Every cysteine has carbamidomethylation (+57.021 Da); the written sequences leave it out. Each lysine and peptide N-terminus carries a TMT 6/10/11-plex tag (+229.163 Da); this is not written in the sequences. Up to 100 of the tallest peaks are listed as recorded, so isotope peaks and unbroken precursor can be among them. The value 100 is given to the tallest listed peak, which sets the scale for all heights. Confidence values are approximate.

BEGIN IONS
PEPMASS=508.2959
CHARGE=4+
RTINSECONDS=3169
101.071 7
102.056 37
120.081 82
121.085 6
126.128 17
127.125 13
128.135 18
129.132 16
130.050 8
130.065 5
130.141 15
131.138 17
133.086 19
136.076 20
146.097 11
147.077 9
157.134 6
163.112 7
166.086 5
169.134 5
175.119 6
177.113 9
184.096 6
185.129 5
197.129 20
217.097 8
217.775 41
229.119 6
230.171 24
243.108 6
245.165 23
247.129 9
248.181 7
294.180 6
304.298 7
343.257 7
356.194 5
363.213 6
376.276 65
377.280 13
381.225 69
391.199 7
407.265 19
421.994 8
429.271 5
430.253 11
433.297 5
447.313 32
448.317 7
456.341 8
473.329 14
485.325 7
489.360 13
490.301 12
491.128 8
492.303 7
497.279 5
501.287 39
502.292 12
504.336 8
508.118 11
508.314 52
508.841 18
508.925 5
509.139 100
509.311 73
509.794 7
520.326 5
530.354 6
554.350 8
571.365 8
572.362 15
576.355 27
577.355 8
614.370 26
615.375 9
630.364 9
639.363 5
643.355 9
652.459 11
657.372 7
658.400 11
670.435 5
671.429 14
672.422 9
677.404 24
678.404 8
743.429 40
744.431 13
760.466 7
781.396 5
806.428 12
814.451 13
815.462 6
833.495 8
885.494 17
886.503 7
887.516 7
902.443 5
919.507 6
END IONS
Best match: AEALEAAIQNLTEAK
Estimated probability: 99%
Molecular formula: C83[13C]8H154N20[15N]2O29
Calculated monoisotopic mass: 2029.1461 Da
Error: +4.1 ppm
Share of listed intensity explained: 32%
Cleavages seen: 9 of 14
From protein: Anaphase-promoting complex subunit 5 (Anapc5, A1L1K3)
Position in protein: 656-670
Precursor neutral mass: 2029.154 Da
Order not shown by the fragments: A1-E2, E5-A6, I8-L11
Ion assignments: 376.276: y1, 447.313: y2, 576.355: y3, 677.404: y4, 430.253: b2, 501.287: b3, 614.370: b4, 814.451: b6, 885.494: b7, 356.194: internal IQN, 101.071: Imm-Q, 102.056: Imm-E, 230.171: whole tag, 126.128: reporter, 127.125: reporter, 128.135: reporter, 129.132: reporter, 130.141: reporter, 131.138: reporter, 377.280: y1 isotope, 448.317: y2 isotope, 502.292: b3 isotope, 577.355: y3 isotope, 615.375: b4 isotope, 678.404: y4 isotope, 815.462: b6 isotope, 886.503: b7 isotope

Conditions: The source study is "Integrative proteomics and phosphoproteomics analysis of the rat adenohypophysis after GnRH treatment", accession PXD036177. Biological source: Rattus norvegicus. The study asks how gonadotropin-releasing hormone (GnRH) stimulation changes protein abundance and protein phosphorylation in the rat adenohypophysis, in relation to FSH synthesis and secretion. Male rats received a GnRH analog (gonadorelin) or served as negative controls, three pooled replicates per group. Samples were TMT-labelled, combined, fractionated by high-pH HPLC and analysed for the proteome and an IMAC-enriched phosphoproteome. Proteolysis was carried out with trypsin. Acquisition details: instrument Q Exactive HF, fragmentation HCD.